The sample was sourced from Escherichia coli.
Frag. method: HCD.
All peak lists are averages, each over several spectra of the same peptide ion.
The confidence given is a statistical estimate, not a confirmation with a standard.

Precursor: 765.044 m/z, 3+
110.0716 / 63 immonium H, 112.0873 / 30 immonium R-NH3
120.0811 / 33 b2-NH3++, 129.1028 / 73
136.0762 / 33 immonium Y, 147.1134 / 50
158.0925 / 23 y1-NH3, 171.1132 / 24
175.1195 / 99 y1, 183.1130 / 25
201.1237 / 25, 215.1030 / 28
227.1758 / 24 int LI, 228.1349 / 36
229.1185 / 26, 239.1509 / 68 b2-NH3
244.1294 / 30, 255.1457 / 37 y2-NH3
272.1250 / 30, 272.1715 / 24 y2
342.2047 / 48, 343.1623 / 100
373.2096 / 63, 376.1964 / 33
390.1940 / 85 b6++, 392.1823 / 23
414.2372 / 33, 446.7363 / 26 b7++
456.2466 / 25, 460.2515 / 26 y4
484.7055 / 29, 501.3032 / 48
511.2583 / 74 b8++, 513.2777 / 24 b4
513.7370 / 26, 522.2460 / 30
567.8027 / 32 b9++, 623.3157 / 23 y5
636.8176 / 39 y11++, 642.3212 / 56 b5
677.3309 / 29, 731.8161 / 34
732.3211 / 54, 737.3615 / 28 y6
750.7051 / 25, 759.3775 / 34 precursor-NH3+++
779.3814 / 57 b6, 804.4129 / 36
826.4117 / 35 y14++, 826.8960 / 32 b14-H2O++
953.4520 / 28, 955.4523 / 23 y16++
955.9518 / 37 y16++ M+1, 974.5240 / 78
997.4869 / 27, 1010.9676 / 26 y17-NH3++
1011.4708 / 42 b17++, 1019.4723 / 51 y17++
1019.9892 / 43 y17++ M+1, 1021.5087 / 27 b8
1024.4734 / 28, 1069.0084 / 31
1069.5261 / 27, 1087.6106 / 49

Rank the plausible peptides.
1. VRQEEHIELIASENYTSPR + a sodium ion in place of a proton (+21.982 Da) (site open), probability 99%

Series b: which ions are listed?
b4, b5, b6, b7, b8, b9 and b17.

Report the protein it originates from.
Serine hydroxymethyltransferase (glyA, P0A825), residues 24 to 42.

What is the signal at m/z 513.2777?
The annotation at m/z 513.2777 is b4, which stands for the first 4 residues (VRQE), charge 1+.

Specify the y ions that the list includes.
y1, y2, y4, y5, y6, y11, y14, y16 and y17.